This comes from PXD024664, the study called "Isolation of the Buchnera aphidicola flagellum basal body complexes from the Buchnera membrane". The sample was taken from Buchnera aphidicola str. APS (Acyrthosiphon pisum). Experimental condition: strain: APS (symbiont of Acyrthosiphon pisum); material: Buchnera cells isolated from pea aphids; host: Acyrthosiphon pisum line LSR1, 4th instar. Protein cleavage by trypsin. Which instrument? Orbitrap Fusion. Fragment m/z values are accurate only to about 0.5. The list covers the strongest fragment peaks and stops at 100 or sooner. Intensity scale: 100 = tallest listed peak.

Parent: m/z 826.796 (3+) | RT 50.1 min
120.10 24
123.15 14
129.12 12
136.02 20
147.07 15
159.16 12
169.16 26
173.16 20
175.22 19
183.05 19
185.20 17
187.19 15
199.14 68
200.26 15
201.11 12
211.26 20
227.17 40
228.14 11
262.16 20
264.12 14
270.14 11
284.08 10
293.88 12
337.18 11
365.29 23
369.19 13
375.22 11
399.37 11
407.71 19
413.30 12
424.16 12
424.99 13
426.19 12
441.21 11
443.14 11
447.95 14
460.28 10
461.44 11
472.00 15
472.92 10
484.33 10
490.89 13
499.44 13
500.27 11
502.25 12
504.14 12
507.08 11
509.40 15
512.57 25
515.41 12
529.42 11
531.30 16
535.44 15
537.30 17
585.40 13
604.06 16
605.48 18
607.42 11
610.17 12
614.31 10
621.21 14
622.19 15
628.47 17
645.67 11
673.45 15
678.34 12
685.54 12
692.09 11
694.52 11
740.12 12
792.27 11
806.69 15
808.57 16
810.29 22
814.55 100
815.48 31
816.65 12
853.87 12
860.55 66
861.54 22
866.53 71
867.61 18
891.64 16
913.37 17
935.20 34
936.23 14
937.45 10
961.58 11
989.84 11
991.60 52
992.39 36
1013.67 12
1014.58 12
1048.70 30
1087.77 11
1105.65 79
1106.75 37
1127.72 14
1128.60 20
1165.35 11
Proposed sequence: KFNFPILPTTTIGSFPQTISIR [very high]
Mods: none; Monoisotopic mass: 2477.3682 Da; From protein: 5-methyltetrahydropteroyltriglutamate--homocysteine methyltransferase (metE, P57142); Residues: 418-439; Neutral mass: 2477.366 Da; Order taken from the database: K1-F4, P5-I6, P8-T11, P16-I19, S20-I21
Assigned peaks: 814.55 = y7, 1105.65 = y10, 866.53 = y16²⁺, 860.55 = b7, 1106.75 = y10 13C, 815.48 = y7 13C, 1048.70 = y9, 120.10 = immonium F, 861.54 = b7 13C, 810.29 = y15²⁺, 175.22 = y1, 537.30 = b4, 610.17 = y11²⁺, 375.22 = y3, 961.58 = y8